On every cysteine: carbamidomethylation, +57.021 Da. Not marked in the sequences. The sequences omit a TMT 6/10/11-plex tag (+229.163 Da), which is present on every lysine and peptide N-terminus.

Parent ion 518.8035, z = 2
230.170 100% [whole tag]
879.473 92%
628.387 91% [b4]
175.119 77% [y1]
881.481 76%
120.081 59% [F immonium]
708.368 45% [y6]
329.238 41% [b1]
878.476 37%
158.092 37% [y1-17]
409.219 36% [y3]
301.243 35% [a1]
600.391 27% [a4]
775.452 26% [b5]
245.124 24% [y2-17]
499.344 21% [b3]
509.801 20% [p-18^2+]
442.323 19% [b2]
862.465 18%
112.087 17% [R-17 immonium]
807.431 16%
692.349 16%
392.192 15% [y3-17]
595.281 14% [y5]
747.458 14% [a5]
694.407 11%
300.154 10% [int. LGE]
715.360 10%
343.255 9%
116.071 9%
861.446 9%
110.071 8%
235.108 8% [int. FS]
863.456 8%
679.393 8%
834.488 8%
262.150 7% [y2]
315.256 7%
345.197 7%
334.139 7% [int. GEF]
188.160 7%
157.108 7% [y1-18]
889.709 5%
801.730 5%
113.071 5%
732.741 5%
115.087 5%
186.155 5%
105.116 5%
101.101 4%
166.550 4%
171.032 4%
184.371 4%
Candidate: VLGEFSR - secure
Chemical formula: C44[13C]4H78N11[15N]O13
Precursor mass error: +0.8 ppm
Matched intensity: 65%
Stretches of unproven order: none

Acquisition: Source organism: Gallus gallus. Sample details: strain: specific-pathogen-free chicken; material: bursa of Fabricius; fraction: 5. The proteins were cleaved with trypsin. Fragmentation: HCD; instrument: Q Exactive Plus.